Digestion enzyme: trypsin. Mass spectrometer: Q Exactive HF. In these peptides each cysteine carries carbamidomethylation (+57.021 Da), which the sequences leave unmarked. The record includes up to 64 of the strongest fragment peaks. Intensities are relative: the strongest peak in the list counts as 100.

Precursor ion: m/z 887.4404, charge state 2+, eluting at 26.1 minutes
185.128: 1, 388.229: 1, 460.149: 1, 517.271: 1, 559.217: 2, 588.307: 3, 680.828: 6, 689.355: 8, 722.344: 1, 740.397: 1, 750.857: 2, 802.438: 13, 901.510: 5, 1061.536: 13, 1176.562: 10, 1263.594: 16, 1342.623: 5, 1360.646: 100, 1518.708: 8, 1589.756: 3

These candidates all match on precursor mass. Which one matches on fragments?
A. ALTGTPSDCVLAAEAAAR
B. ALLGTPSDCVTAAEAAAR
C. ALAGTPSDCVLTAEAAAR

Option C. Tally of matched b and y ions: 5 for A, 5 for B and 14 for C.

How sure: 0.99
Explained peaks:
185.13  b2
388.23  y4
460.15  internal PSDC
517.27  y5
559.22  internal PSDCV
588.31  y6
680.83  y13^2
689.36  y7
722.34  y14-H2O^2
750.86  y15-H2O^2
802.44  y8
901.51  y9
1061.54  y10
1176.56  y11
1263.59  y12
1360.65  y13
1518.71  y15
1589.76  y16